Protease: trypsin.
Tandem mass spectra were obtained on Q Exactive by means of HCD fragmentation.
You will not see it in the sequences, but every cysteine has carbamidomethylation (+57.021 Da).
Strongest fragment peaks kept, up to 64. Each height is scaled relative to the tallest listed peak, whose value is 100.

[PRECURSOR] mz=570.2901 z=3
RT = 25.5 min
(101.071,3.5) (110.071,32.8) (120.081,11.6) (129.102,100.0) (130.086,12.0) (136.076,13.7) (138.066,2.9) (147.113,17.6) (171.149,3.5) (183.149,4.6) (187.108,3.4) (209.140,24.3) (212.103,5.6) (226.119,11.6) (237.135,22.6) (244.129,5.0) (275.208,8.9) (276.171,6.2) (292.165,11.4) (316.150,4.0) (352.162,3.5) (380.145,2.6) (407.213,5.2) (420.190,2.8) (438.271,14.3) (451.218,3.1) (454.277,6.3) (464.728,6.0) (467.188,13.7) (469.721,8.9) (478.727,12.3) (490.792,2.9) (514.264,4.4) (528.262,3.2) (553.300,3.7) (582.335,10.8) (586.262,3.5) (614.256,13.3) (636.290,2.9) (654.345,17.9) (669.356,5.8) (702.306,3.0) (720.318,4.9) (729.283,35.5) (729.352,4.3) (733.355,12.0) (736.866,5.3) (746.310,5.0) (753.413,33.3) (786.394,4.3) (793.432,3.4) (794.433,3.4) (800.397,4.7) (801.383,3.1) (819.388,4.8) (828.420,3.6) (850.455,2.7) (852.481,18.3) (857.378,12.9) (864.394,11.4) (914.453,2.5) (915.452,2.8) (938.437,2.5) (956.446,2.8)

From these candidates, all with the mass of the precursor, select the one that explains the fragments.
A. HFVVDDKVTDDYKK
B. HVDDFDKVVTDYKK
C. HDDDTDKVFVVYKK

Option B, HVDDFDKVVTDYKK. Match counts for b and y ions: 6 for A, 19 for B and 5 for C.

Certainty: confident, 99%
Annotated peaks: 110.071 Imm-H, 120.081 Imm-F, 129.102 y1-H2O, 130.086 y1-NH3, 136.076 Imm-Y, 147.113 y1, 209.140 a2, 237.135 b2, 244.129 int. DK, 275.208 y2, 292.165 int. YK, 316.150 int. VTD, 352.162 b3, 380.145 int. TDY, 420.190 b7-H2O++, 438.271 y3, 467.188 b4, 469.721 b8-H2O++, 478.727 b8++, 490.792 y8++, 528.262 b9++, 553.300 y4, 586.262 a5, 614.256 b5, 654.345 y5, 729.283 b6, 736.866 y12++, 753.413 y6, 786.394 y13++, 852.481 y7, 857.378 b7, 938.437 b8-H2O, 956.446 b8